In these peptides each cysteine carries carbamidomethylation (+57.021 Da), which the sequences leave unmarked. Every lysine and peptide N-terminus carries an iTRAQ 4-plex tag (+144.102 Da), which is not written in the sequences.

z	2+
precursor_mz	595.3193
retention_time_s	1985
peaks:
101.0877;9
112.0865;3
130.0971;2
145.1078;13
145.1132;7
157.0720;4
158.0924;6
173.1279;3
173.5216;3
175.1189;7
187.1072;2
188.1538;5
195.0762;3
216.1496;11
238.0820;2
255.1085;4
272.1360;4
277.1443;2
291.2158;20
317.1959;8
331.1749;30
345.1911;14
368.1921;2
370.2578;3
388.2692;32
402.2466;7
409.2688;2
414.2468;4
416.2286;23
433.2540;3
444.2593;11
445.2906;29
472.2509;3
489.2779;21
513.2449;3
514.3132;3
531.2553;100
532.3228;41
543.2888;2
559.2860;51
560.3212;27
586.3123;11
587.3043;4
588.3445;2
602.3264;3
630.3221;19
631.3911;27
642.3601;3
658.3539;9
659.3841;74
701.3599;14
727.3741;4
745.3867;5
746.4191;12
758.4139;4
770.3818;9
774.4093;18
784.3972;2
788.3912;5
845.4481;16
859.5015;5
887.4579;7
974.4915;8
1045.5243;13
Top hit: AEADVASLNR
Reliability: 99%
Runners-up: none
Calculated mass: 1188.6220 Da
Mass error: +1.7 ppm
Share of listed intensity explained: 54%
Cleavages seen: 8 of 9
Precursor neutral mass: 1188.624 Da
Residues the ladder does not order: L8-N9
Fragment annotation: [(112.0865, "imm(R-NH3)"), (145.1078, "whole tag"), (158.0924, "y1-NH3"), (175.1189, "y1"), (188.1538, "a1"), (216.1496, "b1"), (272.1360, "y2-NH3"), (317.1959, "a2"), (345.1911, "b2"), (402.2466, "y3"), (416.2286, "b3"), (472.2509, "y4-NH3"), (489.2779, "y4"), (513.2449, "b4-H2O"), (531.2553, "b4"), (543.2888, "y5-NH3"), (560.3212, "y5"), (586.3123, "p-H2O(2+)"), (602.3264, "a5"), (630.3221, "b5"), (642.3601, "y6-NH3"), (659.3841, "y6"), (701.3599, "b6"), (770.3818, "b7-H2O"), (774.4093, "y7"), (788.3912, "b7"), (845.4481, "y8"), (974.4915, "y9")]

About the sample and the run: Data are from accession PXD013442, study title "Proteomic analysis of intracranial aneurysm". The biological material was derived from Homo sapiens. Pooled tissue disrupted in liquid nitrogen, lysed in 0.5% SDS/100 mM TEAB, BCA assay; serum pooled and depleted with MARS-14 column; iTRAQ labelling; LC-MS/MS on LTQ Orbitrap. Recorded for this sample: material: brain vessel tissue; groups in itraq mix: control and three intracranial aneurysm subgroups (pooled). Protein digestion was performed with trypsin. Precursors were fragmented using HCD; instrument: LTQ Orbitrap.